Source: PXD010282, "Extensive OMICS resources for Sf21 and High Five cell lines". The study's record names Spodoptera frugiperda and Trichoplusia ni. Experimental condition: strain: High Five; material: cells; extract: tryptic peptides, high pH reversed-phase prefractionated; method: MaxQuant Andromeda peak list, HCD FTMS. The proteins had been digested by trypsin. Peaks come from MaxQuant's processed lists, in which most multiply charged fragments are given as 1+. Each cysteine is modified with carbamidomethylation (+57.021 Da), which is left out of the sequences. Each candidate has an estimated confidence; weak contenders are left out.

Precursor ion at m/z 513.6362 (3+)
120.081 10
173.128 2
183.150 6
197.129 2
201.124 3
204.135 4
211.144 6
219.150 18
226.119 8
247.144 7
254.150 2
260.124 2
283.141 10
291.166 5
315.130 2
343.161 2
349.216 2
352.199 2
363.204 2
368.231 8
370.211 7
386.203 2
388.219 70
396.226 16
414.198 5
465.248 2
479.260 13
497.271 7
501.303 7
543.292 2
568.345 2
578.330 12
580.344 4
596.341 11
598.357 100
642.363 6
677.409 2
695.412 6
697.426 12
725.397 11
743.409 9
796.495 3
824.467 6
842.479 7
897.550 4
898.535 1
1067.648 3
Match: VFPQGITVVPLPSGK
Chance of being right: 99%
Other possibilities: -
Modifications: none
Elemental formula: C73H119N17O19
Intensity explained: 84%
Bond coverage: 10 of 14
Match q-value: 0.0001
From protein: 1-Cys peroxiredoxin (LOC113495619, A0A7E5VPM0)
Organism: Trichoplusia ni
Measured neutral mass: 1537.887 Da
Residues the ladder does not order: V1-F2, P3-Q4, G5-I6, G14-K15
Fragment assignments: 204.135 (y2), 291.166 (y3), 388.219 (y4), 501.303 (y5), 598.357 (y6), 697.426 (y7), 349.216 (y7^2), 796.495 (y8), 897.550 (y9), 1067.648 (y11), 247.144 (b2), 642.363 (b6), 743.409 (b7), 842.479 (b8), 370.211 (y4-H2O), 580.344 (y6-H2O), 725.397 (b7-H2O), 824.467 (b8-H2O), 219.150 (a2), 173.128 (TV-CO internal), 183.150 (PL-CO internal), 197.129 (VP internal), 201.124 (TV internal), 211.144 (PL internal), 226.119 (PQ internal), 283.141 (PQG internal), 396.226 (PQGI internal), 497.271 (PQGIT internal), 596.341 (PQGITV internal), 120.081 (immonium F)